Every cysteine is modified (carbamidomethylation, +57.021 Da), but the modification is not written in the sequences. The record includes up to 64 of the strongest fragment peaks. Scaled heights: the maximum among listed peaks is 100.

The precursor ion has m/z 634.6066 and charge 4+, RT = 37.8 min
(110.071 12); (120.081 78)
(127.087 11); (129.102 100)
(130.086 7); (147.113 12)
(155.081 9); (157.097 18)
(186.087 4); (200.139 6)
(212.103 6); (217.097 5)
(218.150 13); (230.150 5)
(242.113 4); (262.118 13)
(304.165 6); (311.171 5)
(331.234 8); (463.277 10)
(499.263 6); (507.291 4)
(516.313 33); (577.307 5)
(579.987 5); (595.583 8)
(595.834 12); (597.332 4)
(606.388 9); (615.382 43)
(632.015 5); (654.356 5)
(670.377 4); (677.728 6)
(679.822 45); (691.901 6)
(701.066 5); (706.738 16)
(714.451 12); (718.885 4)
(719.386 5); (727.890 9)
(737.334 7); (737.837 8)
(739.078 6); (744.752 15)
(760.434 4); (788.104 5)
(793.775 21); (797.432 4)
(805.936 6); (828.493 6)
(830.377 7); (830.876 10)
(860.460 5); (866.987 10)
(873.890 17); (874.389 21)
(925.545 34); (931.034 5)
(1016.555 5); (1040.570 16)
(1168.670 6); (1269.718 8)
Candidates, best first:
1) GVFNSGLKGGVHLTKDPNVVGQLAK 99%
Molecular formula: C113H187N33O33
Theoretical neutral mass: 2534.3969 Da
Share of listed intensity explained: 73%
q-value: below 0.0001
Taxon: Homo sapiens
Order taken from the database: G1-V2, G6-L7, G10-V11
Assigned peaks:
ion	m/z
y1	147.113
y2	218.150
y3	331.234
y4²⁺	230.150
y5	516.313
y6	615.382
y7	714.451
y8	828.493
y9	925.545
y9²⁺	463.277
y10	1040.570
y11	1168.670
y12	1269.718
y13²⁺	691.901
y14²⁺	760.434
y14³⁺	507.291
y17²⁺	866.987
y18²⁺	931.034
y20³⁺	677.728
y21³⁺	706.738
y22³⁺	744.752
y23³⁺	793.775
y23⁴⁺	595.583
b2	157.097
b3	304.165
b9	860.460
b11	1016.555
b12²⁺	577.307
b16²⁺	805.936
y1-NH3	130.086
y2-H2O	200.139
a2	129.102
int(GQ)	186.087
int(PN)	212.103
int(FN)	262.118
int(PNV)	311.171
H immonium	110.071
F immonium	120.081
y23⁴⁺+i	595.834

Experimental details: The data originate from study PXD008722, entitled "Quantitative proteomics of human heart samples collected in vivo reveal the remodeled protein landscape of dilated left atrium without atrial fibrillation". The sample derives from Homo sapiens. Recorded for this sample: material: right atrium biopsy; clinical group: mitral valve regurgitation; fraction: 6. Enzyme: trypsin. Tandem mass spectra were obtained on Q Exactive by means of HCD fragmentation.